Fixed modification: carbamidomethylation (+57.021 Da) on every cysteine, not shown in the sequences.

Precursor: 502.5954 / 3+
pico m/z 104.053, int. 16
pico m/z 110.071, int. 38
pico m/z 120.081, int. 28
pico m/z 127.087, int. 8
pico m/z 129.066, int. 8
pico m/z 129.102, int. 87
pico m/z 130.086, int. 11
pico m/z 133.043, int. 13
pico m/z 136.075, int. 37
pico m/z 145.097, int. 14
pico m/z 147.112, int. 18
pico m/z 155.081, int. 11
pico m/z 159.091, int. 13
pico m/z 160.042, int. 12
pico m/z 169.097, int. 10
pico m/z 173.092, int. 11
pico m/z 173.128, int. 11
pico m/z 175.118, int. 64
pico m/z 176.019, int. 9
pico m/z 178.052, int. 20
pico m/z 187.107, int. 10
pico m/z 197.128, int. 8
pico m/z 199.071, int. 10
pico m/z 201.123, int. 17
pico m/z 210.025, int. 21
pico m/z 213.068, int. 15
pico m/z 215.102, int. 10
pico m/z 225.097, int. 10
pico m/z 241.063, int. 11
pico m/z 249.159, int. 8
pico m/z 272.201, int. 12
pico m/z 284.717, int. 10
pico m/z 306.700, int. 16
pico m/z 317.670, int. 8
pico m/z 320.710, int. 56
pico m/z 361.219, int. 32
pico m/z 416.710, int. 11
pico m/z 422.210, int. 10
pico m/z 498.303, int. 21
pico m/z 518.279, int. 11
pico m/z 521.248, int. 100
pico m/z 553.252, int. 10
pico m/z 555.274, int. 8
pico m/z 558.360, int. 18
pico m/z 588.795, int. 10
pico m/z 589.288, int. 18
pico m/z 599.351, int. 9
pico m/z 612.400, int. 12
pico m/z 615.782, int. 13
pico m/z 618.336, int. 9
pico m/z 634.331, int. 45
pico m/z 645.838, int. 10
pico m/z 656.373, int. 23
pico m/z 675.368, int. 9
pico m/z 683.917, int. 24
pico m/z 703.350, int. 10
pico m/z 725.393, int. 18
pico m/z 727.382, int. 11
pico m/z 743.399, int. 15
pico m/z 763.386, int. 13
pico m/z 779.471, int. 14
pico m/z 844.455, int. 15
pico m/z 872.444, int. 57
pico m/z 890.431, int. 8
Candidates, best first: {"VRELTGSELCSVR": "99%"}
Backbone bonds with an ion: 8 of 12
Source protein: DBF4-type zinc finger-containing protein 2 homolog (Zdbf2, Q5SS00)
Precursor neutral mass: 1504.764 Da
Residues the ladder does not order: V1-L4, S11-V12
Fragment assignments: 120.081 b2-17(2+); 133.043 Imm-C(cam); 175.118 y1; 317.670 y5(2+); 361.219 y3; 498.303 b4; 521.248 y4; 599.351 b5; 634.331 y5; 656.373 b6; 725.393 b7-18; 743.399 b7; 844.455 a8; 872.444 b8

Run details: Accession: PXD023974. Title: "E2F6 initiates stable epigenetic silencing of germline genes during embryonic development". The origin of the sample is Mus musculus. Conditions of this sample: strain: E14TG2a embryonic stem cells; material: nuclear extract; genotype: control (no tagged E2F6); treatment: anti-HA immunoprecipitation. Mass spectrometer used: Q Exactive Plus.